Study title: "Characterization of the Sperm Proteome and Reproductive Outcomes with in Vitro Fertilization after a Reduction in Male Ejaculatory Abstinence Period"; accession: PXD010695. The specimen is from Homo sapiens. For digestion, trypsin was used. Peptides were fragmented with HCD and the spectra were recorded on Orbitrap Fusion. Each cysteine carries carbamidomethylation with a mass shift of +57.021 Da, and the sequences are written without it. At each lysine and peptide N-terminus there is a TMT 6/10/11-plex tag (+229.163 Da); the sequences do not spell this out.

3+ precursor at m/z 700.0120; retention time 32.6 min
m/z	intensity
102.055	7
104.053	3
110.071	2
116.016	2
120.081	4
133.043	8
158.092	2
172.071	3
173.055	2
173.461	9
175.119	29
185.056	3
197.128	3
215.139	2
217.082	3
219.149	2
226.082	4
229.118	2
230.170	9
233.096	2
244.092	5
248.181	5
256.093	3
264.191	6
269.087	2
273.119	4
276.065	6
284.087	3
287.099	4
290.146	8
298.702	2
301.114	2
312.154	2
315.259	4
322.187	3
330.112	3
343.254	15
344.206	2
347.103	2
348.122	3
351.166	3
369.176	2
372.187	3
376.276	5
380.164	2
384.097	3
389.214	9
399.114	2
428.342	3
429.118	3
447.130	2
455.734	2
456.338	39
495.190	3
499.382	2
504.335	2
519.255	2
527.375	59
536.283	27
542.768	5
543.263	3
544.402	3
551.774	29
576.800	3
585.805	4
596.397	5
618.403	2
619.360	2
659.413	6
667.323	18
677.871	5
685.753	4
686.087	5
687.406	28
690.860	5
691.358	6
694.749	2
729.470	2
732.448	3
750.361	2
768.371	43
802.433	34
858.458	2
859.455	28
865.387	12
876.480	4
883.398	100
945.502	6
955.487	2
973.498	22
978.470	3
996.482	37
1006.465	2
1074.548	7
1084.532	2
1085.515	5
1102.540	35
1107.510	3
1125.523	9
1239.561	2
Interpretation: LLACDGNEIDTMFVDR, confident
PTMs: only the fixed ones | Monoisotopic mass: 2097.0074 Da | Share of listed intensity explained: 80% | Bond coverage: 15 of 15 | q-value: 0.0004 | Protein match: Phosphatidylserine lipase ABHD16A (ABHD16A, O95870) | Residues: 255-270 | Species: Homo sapiens | Residues the ladder does not order: none
Peak labels:
102.055  immonium E
104.053  immonium M
120.081  immonium F
133.043  immonium C(cam)
158.092  y1-17
172.071  int(GN)
173.055  int(DG)
175.119  y1
217.082  int(DT)
226.082  int(NE-18)
229.118  int(ID)
230.170  whole tag
233.096  int(TM)
244.092  int(NE)
273.119  y2-17
276.065  int(CD)
287.099  int(DGN)
290.146  y2
301.114  int(GNE)
315.259  a1
330.112  int(DTM-18)
343.254  b1
347.103  int(ACD)
348.122  int(DTM)
372.187  y3-17
380.164  int(TMF)
389.214  y3
428.342  a2
447.130  int(CDGN)
456.338  b2
495.190  int(DTMF)
499.382  a3
519.255  y4-17
527.375  b3
536.283  y4
659.413  a4
667.323  y5
687.406  b4
750.361  y6-18
768.371  y6
802.433  b5
859.455  b6
865.387  y7-18
883.398  y7
945.502  a7
955.487  b7-18
973.498  b7
978.470  y8-18
996.482  y8
1074.548  a8
1084.532  b8-18
1085.515  b8-17
1102.540  b8
1107.510  y9-18
1125.523  y9
1239.561  y10